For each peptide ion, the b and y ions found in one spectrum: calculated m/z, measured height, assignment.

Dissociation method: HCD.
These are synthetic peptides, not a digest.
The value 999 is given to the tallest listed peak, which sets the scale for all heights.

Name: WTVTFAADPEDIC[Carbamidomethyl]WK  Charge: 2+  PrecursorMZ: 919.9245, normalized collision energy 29
147.113 -> 35 "y(1)"
288.134 -> 206 "b(2)"
333.192 -> 66 "y(2)"
387.203 -> 34 "b(3)"
474.218 -> 20 "y(7)^2+"
488.250 -> 45 "b(4)"
493.223 -> 306 "y(3)"
606.307 -> 144 "y(4)"
676.303 -> 9 "y(11)^2+"
706.356 -> 29 "b(6)"
721.334 -> 80 "y(5)"
850.376 -> 13 "y(6)"
892.420 -> 26 "b(8)"
947.429 -> 999 "y(7)"
1062.456 -> 228 "y(8)"
1133.493 -> 321 "y(9)"
1204.530 -> 366 "y(10)"
1351.599 -> 239 "y(11)"
1452.646 -> 216 "y(12)"
1551.715 -> 79 "y(13)"
1652.762 -> 9 "y(14)"

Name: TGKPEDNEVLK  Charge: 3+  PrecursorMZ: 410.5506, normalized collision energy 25
147.113 -> 232 "y(1)"
159.076 -> 58 "b(2)"
260.197 -> 170 "y(2)"
314.650 -> 61 "b(6)^2+"
359.265 -> 199 "y(3)"
371.672 -> 36 "b(7)^2+"
436.193 -> 87 "b(8)^2+"
472.240 -> 449 "y(8)^2+"
488.308 -> 157 "y(4)"
513.267 -> 32 "b(5)"
536.288 -> 178 "y(9)^2+"
564.798 -> 999 "y(10)^2+"
602.351 -> 96 "y(5)"
628.294 -> 94 "b(6)"
717.378 -> 59 "y(6)"
742.337 -> 55 "b(7)"
846.420 -> 37 "y(7)"
871.379 -> 89 "b(8)"
943.473 -> 419 "y(8)"
970.448 -> 28 "b(9)"

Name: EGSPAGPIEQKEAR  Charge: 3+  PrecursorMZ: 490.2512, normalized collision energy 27
175.119 -> 12 "y(1)"
187.071 -> 40 "b(2)"
246.156 -> 82 "y(2)"
252.150 -> 7 "y(4)^2+"
274.103 -> 37 "b(3)"
316.180 -> 31 "y(5)^2+"
375.199 -> 37 "y(3)"
380.701 -> 23 "y(6)^2+"
437.243 -> 16 "y(7)^2+"
442.193 -> 3 "b(5)"
485.769 -> 254 "y(8)^2+"
499.215 -> 2 "b(6)"
503.294 -> 36 "y(4)"
514.280 -> 999 "y(9)^2+"
549.799 -> 534 "y(10)^2+"
598.325 -> 686 "y(11)^2+"
631.352 -> 49 "y(5)"
641.841 -> 72 "y(12)^2+"
670.352 -> 45 "y(13)^2+"
760.395 -> 58 "y(6)"
873.479 -> 18 "y(7)"
970.532 -> 13 "y(8)"
1027.553 -> 18 "y(9)"
1098.590 -> 6 "y(10)"